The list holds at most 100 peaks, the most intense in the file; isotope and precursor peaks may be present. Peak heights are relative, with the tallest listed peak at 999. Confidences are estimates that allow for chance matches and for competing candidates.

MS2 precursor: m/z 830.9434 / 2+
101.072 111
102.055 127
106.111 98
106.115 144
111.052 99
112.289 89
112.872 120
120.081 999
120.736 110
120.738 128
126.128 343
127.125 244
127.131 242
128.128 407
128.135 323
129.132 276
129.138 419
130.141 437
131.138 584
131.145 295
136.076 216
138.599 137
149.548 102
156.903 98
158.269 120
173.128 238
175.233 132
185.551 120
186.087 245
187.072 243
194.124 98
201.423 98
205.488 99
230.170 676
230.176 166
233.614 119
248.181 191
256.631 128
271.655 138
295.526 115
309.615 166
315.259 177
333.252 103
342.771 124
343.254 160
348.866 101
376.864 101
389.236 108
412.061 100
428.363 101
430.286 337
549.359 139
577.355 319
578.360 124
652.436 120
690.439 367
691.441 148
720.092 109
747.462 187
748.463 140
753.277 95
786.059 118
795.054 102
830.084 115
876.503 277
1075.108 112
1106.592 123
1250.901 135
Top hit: (+229.16)-LSFLGEGQFATVY
Posterior probability: 99%
Chemical formula: C76[13C]4H118N15[15N]O22
Matched intensity: 60%
Neutral mass: 1659.872 Da
Order not shown by the fragments: G7-Y13
Annotation:
343.254  b1
430.286  b2
577.355  b3
690.439  b4
747.462  b5
876.503  b6
315.259  a1
549.359  a3
101.072  imm. Q
102.055  imm. E
120.081  imm. F
136.076  imm. Y
230.170  tag ion
126.128  tag reporter
127.125  tag reporter
127.131  tag reporter
128.128  tag reporter
128.135  tag reporter
129.132  tag reporter
129.138  tag reporter
130.141  tag reporter
131.138  tag reporter
131.145  tag reporter
578.360  b3+i
691.441  b4+i
748.463  b5+i

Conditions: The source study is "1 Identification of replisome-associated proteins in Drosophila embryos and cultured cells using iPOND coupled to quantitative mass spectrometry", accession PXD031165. The sample originates from Drosophila melanogaster. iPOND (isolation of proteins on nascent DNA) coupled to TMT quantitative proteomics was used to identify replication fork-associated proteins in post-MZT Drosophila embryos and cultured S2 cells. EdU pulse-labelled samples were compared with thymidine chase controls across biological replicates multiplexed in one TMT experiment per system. Recorded for this sample: material: whole embryos; time: 3-5 h after egg laying (post-MZT); extract: iPOND streptavidin pull-down of EdU-labelled nascent chromatin; multiplexed conditions: EdU pulse and thymidine chase replicates. Proteins were digested with trypsin. The spectra were recorded with HCD fragmentation.